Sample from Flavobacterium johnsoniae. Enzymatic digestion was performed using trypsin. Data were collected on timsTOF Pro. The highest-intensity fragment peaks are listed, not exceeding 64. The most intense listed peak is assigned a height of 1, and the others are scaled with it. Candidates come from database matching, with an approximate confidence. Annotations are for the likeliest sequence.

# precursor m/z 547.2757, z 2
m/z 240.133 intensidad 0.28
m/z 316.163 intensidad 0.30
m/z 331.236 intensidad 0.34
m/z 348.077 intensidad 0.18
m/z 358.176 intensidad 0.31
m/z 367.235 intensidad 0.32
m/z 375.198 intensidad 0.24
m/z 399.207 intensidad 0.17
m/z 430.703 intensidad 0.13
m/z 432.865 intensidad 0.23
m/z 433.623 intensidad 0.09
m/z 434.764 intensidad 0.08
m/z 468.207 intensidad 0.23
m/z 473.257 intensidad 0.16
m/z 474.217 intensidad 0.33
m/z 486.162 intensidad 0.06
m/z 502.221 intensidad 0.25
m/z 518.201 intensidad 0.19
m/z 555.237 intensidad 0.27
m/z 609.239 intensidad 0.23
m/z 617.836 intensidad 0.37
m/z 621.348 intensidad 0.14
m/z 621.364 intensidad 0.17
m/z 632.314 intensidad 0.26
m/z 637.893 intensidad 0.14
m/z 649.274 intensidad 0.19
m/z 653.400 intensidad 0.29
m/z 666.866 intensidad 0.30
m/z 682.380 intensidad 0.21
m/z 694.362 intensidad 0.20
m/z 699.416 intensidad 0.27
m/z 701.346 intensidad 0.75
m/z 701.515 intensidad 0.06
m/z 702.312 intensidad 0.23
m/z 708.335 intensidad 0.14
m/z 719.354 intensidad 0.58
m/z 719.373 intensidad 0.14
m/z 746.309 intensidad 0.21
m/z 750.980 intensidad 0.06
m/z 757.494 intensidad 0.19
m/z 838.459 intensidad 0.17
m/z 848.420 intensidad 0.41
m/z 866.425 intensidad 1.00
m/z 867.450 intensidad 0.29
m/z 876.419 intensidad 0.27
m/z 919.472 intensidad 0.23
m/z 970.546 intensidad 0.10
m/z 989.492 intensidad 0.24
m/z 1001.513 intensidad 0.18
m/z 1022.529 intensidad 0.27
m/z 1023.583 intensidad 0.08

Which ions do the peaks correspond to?
331.236  y3
358.176  b3-NH3
375.198  b3
502.221  b5-NH3
632.314  y6
701.346  y7-H2O
719.354  y7
746.309  b7-NH3
848.420  y8-H2O
866.425  y8
876.419  b8

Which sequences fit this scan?
NLFSGEDLAK
Estimated probability: 0.90
Other contenders: nothing close

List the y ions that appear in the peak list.
y3, y6, y7 and y8.